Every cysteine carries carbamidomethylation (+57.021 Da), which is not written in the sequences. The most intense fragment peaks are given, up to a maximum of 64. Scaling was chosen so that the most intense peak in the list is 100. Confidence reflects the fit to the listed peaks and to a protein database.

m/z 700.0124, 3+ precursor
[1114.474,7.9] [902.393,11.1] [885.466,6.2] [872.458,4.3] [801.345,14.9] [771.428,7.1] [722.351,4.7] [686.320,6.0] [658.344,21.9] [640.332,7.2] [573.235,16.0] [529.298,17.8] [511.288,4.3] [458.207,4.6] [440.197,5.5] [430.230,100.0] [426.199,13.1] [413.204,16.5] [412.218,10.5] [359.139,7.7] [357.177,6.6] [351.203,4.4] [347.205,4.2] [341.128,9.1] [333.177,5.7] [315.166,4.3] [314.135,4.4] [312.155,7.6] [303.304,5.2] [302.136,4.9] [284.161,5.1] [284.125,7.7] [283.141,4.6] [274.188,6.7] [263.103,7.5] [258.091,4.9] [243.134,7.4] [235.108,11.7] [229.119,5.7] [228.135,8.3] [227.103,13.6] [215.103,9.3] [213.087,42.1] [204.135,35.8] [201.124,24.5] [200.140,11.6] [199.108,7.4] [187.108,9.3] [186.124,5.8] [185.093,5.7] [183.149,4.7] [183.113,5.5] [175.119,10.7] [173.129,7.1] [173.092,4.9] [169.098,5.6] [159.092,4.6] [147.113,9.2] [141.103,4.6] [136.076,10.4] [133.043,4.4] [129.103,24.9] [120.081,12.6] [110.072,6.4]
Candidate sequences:
* CPTVDIDTPDVNIEVPEGK	0.90
Mods: only the fixed ones | Theoretical neutral mass: 2096.9936 Da | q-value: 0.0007 | Neutral mass: 2097.015 Da | Order taken from the database: C1-P2, P9-D10
Fragment annotation:
mz,ion
129.10,y1-H2O
133.04,a1
147.11,y1
173.13,int(TV-CO)
183.11,int(TV-H2O)
185.09,int(PD-CO)
186.12,y2-H2O
187.11,y2-NH3
199.11,int(PT)
200.14,int(NI-CO)
201.12,int(TV)
204.14,y2
213.09,int(PD)
215.10,int(VD)
227.10,int(PE)
228.14,int(NI)
229.12,int(DI)
243.13,int(IE)
258.09,b2
284.13,int(PEG)
312.16,int(PDV)
314.14,int(DTP)
315.17,y3-H2O
333.18,y3
341.13,b3-H2O
357.18,int(NIE)
359.14,b3
412.22,y4-H2O
413.20,y4-NH3
426.20,int(PDVN)
430.23,y4
440.20,b4-H2O
458.21,b4
511.29,y5-H2O
529.30,y5
573.24,b5
640.33,y6-H2O
658.34,y6
686.32,b6
771.43,y7
801.35,b7
885.47,y8
902.39,b8
1114.47,b10

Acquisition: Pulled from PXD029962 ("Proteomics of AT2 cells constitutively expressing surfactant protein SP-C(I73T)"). Source organism: Mus musculus. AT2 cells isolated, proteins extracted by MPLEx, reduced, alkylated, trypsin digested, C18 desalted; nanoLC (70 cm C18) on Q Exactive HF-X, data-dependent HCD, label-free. Recorded for this sample: strain: C57BL/6J; material: isolated lung alveolar type 2 cells; genotype: wild type (WT/CreERT). Enzyme: trypsin. Ions fragmented via HCD.